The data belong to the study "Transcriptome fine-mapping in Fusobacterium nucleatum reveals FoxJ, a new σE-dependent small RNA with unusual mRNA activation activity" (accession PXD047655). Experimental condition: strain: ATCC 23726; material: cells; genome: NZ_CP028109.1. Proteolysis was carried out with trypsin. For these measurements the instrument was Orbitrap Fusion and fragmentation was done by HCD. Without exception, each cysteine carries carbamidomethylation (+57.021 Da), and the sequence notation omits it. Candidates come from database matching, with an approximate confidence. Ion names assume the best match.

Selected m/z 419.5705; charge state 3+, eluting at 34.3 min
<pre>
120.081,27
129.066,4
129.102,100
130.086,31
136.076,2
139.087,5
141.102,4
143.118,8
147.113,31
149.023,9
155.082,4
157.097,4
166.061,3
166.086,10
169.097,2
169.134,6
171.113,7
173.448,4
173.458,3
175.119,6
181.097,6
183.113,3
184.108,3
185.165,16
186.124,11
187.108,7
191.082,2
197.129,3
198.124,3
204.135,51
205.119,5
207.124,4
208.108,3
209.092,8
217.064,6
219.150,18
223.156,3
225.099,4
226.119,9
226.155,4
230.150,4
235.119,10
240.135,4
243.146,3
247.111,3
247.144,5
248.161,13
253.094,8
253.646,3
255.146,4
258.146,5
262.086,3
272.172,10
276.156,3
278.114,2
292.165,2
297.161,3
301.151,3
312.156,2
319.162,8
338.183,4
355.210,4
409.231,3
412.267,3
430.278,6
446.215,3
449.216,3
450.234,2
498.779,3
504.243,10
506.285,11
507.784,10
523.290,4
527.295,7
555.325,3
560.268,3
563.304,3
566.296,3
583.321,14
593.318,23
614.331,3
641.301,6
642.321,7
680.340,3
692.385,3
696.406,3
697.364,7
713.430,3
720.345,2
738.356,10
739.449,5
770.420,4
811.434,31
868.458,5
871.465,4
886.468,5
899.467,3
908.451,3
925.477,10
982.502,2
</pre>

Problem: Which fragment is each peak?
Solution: [(147.113, "y1 +K"), (204.135, "y2 +G"), (319.162, "y3 +N(deam)"), (507.784, "y9²⁺"), (243.146, "b2 +KN"), (527.295, "b9²⁺"), (129.102, "y1-H2O"), (130.086, "y1-NH3"), (186.124, "y2-H2O"), (187.108, "y2-NH3"), (301.151, "y3-H2O"), (498.779, "y9-H2O²⁺"), (226.119, "b2-NH3"), (355.210, "int. PTR"), (583.321, "int. PTRVE"), (696.406, "int. PTRVEI")]

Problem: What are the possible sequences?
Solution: KNPTRVEIN(deam)GK
Chance of being right: 0.99

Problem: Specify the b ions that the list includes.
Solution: b2 and b9.

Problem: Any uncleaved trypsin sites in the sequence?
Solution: Missed after K1 and R5; count 2.

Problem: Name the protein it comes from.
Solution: Autotransporter beta-domain protein (HMPREF0397_0488, D5RBA3), residues 1601 to 1611.

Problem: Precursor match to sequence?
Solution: The m/z should be 419.5701 in theory, so the error is +1.0 ppm.